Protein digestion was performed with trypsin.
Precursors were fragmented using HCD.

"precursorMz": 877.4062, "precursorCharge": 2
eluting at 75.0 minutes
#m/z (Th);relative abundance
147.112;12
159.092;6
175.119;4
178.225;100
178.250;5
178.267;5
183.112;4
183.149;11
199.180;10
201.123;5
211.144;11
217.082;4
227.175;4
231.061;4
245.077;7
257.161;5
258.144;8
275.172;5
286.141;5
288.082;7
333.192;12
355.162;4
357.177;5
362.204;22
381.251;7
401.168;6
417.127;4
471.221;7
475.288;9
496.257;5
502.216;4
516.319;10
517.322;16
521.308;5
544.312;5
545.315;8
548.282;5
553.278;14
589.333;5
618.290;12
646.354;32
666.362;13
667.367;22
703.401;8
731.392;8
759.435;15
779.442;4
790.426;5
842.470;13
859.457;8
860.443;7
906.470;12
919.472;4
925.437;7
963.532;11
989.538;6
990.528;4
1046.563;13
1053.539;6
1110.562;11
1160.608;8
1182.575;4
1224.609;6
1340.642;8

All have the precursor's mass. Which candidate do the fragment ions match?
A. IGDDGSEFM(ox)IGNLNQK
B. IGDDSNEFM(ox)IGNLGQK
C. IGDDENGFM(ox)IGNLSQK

IGDDENGFM(ox)IGNLSQK, option C. Matched b and y ions: 4 for A, 4 for B and 13 for C.

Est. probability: 99%
Annotation: 147.112 is y1; 275.172 is y2; 362.204 is y3; 475.288 is y4; 589.333 is y5; 646.354 is y6; 759.435 is y7; 906.470 is y8; 1053.539 is y9; 1110.562 is y10; 1224.609 is y11; 286.141 is b3; 401.168 is b4; 257.161 is y2-18; 842.470 is y8-64; 989.538 is y9-64; 1046.563 is y10-64; 1160.608 is y11-64; 258.144 is a3; 288.082 is internal GDD; 417.127 is internal GDDE